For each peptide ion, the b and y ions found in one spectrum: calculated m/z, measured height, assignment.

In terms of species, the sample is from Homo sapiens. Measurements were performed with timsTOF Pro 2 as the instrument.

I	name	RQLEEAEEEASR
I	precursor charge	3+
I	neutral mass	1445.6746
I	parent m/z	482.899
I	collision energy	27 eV
333.188=644 (y_3)
462.231=1000 (y_4)
527.294=327 (b_4)
591.273=426 (y_5)
656.336=797 (b_5)
720.316=312 (y_6)
727.373=446 (b_6)
985.458=277 (b_8)

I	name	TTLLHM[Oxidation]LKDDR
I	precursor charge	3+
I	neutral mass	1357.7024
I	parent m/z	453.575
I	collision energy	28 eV
290.146=839 (y_2)
316.187=355 (b_3)
323.680=503 (y_5^2)
405.173=262 (y_3)
465.727=565 (y_7^2)
522.269=484 (y_8^2)
533.268=281 (y_4)
578.811=1000 (y_9^2)
629.335=224 (y_10^2)
646.352=396 (y_5)
713.365=312 (b_6)
793.387=290 (y_6)
930.446=153 (y_7)
1043.530=164 (y_8)

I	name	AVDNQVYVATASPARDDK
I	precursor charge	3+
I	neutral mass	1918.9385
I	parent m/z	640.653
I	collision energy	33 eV
400.183=717 (b_4)
528.241=587 (b_5)
565.794=747 (y_11^2)
604.305=623 (y_5)
627.310=594 (b_6)
647.325=1000 (y_12^2)
696.859=703 (y_13^2)
701.358=913 (y_6)
760.889=978 (y_14^2)
788.390=616 (y_7)
859.427=326 (y_8)
875.424=928 (y_16^2)
889.441=775 (b_8)
960.474=645 (y_9)
960.479=710 (b_9)
1031.512=362 (y_10)
1130.580=427 (y_11)
1293.643=558 (y_12)
1392.712=486 (y_13)

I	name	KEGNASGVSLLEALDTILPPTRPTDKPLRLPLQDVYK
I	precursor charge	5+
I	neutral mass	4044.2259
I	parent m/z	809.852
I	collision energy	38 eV
415.704=516 (b_9^2)
429.209=516 (b_4)
472.246=561 (b_10^2)
628.828=1000 (b_13^2)
735.446=190 (y_12^2)
830.400=363 (b_9)
862.467=312 (y_7)
943.484=453 (b_10)
1185.611=204 (b_12)
1256.648=166 (b_13)
1484.759=291 (b_15)

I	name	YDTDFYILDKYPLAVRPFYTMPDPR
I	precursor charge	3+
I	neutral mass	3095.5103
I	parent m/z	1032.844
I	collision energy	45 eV
272.172=492 (y_2)
279.098=768 (b_2)
380.145=768 (b_3)
495.172=746 (b_4)
805.304=395 (b_6)
830.437=838 (y_14^2)
911.969=584 (y_15^2)
1033.530=1000 (y_17^2)
1146.614=530 (y_19^2)
1228.146=622 (y_20^2)
1274.594=541 (b_10)
1413.180=762 (b_23^2)

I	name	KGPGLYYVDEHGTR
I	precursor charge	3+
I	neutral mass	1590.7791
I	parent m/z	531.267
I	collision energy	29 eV
333.188=237 (y_3)
407.196=688 (y_7^2)
453.282=330 (b_5)
470.247=444 (y_4)
488.728=323 (y_8^2)
570.259=573 (y_9^2)
599.290=462 (y_5)
616.345=229 (b_6)
630.306=469 (b_11^2)
655.312=509 (y_11^2)
703.839=516 (y_12^2)
714.317=613 (y_6)
732.349=416 (y_13^2)
779.409=380 (b_7)
813.385=1000 (y_7)
878.477=229 (b_8)
976.448=258 (y_8)
993.504=280 (b_9)
1122.547=412 (b_10)
1139.512=305 (y_9)
1309.617=244 (y_11)